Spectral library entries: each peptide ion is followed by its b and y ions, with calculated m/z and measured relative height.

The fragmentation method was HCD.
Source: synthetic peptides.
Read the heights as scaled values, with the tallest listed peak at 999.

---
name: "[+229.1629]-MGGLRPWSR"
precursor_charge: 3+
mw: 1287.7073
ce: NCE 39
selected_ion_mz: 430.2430
peak_mz: [159.089, 175.119, 262.151, 273.145, 351.196, 361.211, 372.723, 418.232, 421.249, 436.248, 448.230, 464.759, 475.254, 514.289, 545.283, 557.805, 588.338]
intensity: [70, 460, 170, 160, 20, 120, 210, 190, 40, 20, 260, 150, 849, 60, 999, 100, 210]
label: ["imm W", "y1", "y2", "y4 2+", "y5 2+", "b1", "b5 2+", "b2", "b6 2+", "y7 2+", "y3", "y8 2+", "b3", "b7 2+", "y4", "b8 2+", "b4"]

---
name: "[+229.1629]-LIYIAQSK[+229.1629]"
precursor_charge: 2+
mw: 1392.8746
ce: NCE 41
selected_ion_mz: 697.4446
peak_mz: [343.254, 376.276, 456.338, 463.308, 591.366, 619.402, 662.403, 732.486, 775.488, 803.523, 931.581, 938.551, 1018.613, 1051.635]
intensity: [999, 210, 679, 310, 220, 609, 400, 240, 180, 130, 60, 160, 10, 100]
label: ["b1", "y1", "b2", "y2", "y3", "b3", "y4", "b4", "y5", "b5", "b6", "y6", "b7", "y7"]

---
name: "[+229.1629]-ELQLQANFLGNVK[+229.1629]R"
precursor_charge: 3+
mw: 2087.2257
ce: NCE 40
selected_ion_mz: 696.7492
peak_mz: [175.119, 266.692, 316.226, 359.213, 373.248, 401.758, 458.301, 472.297, 531.835, 532.377, 588.856, 600.355, 624.375, 631.445, 688.404, 713.440, 744.946, 802.510, 808.975, 841.498, 865.517, 912.535, 915.594, 957.564, 1026.578, 1062.662, 1173.646, 1176.705, 1247.742, 1286.731, 1343.752, 1375.801, 1488.885, 1556.863, 1616.943]
intensity: [310, 10, 20, 569, 20, 50, 60, 380, 60, 40, 50, 999, 90, 30, 100, 450, 110, 270, 80, 280, 110, 160, 180, 120, 180, 110, 50, 140, 180, 20, 10, 110, 70, 10, 10]
label: ["y1", "y2 2+", "y3 2+", "b1", "y4 2+", "y5 2+", "y6 2+", "b2", "y7 2+", "y2", "y8 2+", "b3", "y9 2+", "y3", "y10 2+", "b4", "y11 2+", "y5", "y12 2+", "b5", "y13 2+", "b6", "y6", "b13 2+", "b7", "y7", "b8", "y8", "y9", "b9", "b10", "y10", "y11", "b12", "y12"]

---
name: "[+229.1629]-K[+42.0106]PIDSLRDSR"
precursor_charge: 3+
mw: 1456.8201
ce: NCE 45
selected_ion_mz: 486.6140
peak_mz: [175.119, 200.642, 262.151, 267.143, 323.685, 367.201, 377.178, 400.276, 497.328, 529.783, 598.845, 610.413, 725.440, 812.472]
intensity: [170, 110, 999, 10, 10, 180, 80, 559, 20, 40, 10, 20, 70, 10]
label: ["y1", "b1 2+", "y2", "y4 2+", "y5 2+", "y6 2+", "y3", "b1", "b2", "y9 2+", "b8 2+", "b3", "b4", "b5"]

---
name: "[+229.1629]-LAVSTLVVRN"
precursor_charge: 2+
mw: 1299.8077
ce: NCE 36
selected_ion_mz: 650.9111
peak_mz: [289.162, 343.254, 388.230, 414.291, 513.360, 584.884, 600.392, 701.440, 788.462, 814.524, 887.531, 913.592, 958.568, 1012.660]
intensity: [67, 799, 67, 666, 400, 866, 333, 932, 466, 999, 400, 733, 999, 266]
label: ["y2", "b1", "y3", "b2", "b3", "b9 2+", "b4", "b5", "y7", "b6", "y8", "b7", "y9", "b8"]

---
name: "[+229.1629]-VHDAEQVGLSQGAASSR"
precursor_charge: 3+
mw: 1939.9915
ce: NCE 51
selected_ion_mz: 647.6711
peak_mz: [175.119, 233.652, 262.151, 291.166, 326.684, 329.239, 349.183, 391.206, 420.220, 455.235, 466.298, 491.257, 548.279, 581.324, 652.362, 676.337, 763.369, 781.404, 909.463, 933.475]
intensity: [140, 500, 40, 999, 300, 400, 50, 120, 60, 70, 250, 30, 120, 500, 160, 30, 80, 160, 20, 50]
label: ["y1", "b2 2+", "y2", "b3 2+", "b4 2+", "b1", "y3", "b5 2+", "y4", "b6 2+", "b2", "y5", "y6", "b3", "b4", "y7", "y8", "b5", "b6", "y10"]